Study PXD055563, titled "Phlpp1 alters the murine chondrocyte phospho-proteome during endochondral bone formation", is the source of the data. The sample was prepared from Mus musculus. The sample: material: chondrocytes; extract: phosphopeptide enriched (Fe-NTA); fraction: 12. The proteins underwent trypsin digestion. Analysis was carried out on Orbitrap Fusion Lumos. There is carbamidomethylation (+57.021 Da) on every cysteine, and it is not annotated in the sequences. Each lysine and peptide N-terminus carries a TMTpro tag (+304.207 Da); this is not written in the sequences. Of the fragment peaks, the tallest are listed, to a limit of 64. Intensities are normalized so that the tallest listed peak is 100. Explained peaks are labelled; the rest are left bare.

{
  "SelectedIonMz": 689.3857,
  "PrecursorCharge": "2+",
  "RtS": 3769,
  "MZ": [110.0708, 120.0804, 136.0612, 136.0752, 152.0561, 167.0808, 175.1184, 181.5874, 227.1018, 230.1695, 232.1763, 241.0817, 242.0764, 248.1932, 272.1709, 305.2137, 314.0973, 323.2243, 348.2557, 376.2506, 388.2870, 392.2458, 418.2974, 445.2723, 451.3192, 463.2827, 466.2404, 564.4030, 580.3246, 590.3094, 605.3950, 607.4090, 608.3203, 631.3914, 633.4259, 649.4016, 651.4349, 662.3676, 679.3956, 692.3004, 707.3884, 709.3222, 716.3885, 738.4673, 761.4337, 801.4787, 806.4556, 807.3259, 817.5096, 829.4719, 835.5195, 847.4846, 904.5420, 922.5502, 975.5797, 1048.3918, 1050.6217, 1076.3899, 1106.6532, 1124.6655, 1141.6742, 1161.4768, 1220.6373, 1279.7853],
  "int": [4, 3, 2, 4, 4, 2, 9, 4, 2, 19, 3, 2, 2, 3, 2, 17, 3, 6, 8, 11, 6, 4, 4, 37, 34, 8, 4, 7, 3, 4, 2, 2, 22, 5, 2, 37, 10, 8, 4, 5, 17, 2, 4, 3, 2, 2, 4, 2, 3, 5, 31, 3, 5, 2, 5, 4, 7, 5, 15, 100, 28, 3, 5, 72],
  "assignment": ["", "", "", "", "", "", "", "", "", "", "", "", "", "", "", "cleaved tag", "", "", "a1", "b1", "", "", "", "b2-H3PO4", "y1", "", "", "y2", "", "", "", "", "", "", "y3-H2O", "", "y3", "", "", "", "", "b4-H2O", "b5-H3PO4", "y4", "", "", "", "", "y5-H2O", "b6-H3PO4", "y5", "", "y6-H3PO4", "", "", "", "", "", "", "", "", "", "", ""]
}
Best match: AS[+79.9663]PSSLK, probability 50% / AS[+79.9663]PSSIK, probability 50%
These differ only by I and L, which have the same mass.
Observed mass: 1376.757 Da